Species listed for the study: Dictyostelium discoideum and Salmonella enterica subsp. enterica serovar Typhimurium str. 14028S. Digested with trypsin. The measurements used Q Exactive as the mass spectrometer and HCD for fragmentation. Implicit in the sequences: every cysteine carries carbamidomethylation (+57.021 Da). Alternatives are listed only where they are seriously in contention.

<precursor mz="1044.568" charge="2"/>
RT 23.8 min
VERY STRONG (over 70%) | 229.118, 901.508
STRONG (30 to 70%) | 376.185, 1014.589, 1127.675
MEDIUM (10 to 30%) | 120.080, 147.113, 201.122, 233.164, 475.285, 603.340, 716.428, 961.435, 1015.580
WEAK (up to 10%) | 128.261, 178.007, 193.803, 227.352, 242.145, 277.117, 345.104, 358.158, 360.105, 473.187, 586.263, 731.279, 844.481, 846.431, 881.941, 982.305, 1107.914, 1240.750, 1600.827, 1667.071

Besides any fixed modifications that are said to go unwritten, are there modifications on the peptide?
Nope.

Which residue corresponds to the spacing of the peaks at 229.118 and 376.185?
The match is phenylalanine (F): gap 147.067, residue mass 147.068.

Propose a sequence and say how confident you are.
VEFIDDELLLGQIQNTLK
Chance of being right: 99%

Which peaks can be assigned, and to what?
mz,ion
147.113,y1 +K
475.285,y4 +NTL
603.340,y5 +Q
716.428,y6 +I
844.481,y7 +Q
901.508,y8 +G
1014.589,y9 +L
1127.675,y10 +L
1240.750,y11 +L
229.118,b2 +VE
376.185,b3 +F
961.435,b8
201.122,a2
277.117,internal-EF
358.158,internal-DEL
473.187,internal-IDDE
120.080,imm(F)

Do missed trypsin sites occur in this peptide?
Missed sites: 0.

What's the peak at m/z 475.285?
The signal at m/z 475.285 is annotated y4: the last 4 residues (NTLK), charge 1+.

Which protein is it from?
Talin-A (talA, P0CE95, Dictyostelium discoideum), residues 621 to 638.

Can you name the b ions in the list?
b2, b3 and b8.